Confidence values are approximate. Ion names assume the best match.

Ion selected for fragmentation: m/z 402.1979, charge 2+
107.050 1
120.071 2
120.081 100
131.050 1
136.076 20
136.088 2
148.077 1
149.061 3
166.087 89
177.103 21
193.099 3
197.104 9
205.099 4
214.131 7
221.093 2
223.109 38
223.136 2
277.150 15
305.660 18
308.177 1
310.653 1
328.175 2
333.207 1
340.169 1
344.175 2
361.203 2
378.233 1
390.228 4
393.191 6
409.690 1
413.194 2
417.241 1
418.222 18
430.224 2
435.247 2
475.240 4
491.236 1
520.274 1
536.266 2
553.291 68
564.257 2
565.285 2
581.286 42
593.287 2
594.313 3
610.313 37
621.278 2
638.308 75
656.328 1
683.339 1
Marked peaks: y1 +F = 166.087, y2 +G = 223.109, b2 +GR = 214.131, b3 +F = 361.203, b4 +G = 418.222, b5 +Y = 581.286, b6 +G = 638.308, y1-H2O = 148.077, y2-H2O = 205.099, b2-NH3 = 197.104, b3-NH3 = 344.175, b5-NH3 = 564.257, b6-NH3 = 621.278, b6-H2O 2+ = 310.653, a3 = 333.207, a4 = 390.228, a5 = 553.291, a6 = 610.313, parent-H2O 2+ = 393.191, int. GY-CO = 193.099, int. GY = 221.093, immonium F = 120.081, immonium Y = 136.076
ID: GRFGYGF
Chance of being right: 0.95
Competing matches: -
Modified residues: none
Elemental formula: C39H50N10O9
Theoretical neutral mass: 802.3762 Da
Explained intensity: 85%
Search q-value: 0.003

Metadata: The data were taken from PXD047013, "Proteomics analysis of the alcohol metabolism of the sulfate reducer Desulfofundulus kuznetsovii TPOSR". Species sampled: Desulfofundulus sp. TPOSR. Recorded for this sample: strain: TPOSR (DSM 110707); genome: GCF_011393055.1; material: cells; treatment: methanol (20 mM) as electron donor; time: mid-exponential phase. Protein digestion was performed with trypsin. Which instrument and fragmentation? Orbitrap Exploris 480 and HCD.